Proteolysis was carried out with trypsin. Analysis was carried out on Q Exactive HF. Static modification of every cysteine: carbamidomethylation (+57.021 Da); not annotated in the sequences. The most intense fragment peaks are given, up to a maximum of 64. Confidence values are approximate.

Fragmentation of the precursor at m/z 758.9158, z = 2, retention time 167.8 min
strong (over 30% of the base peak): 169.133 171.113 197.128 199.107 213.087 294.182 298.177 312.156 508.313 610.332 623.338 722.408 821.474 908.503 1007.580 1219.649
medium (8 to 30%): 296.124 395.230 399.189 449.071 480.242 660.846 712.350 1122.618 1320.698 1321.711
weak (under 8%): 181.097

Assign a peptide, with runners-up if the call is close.
1. VPTPDVSVVDLTFK (0.99)

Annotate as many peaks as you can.
ion	m/z
y2	294.18
y4	508.31
y5	623.34
y6	722.41
y7	821.47
y8	908.50
y9	1007.58
y11	1219.65
y11++	610.33
y12	1320.70
y12++	660.85
b2	197.13
b3	298.18
b4	395.23
b11	1122.62
a2	169.13
internal PT-CO	171.11
internal PT-H2O	181.10
internal PT	199.11
internal PD	213.09
internal PDV	312.16
internal PDVS	399.19
y12 isotope	1321.71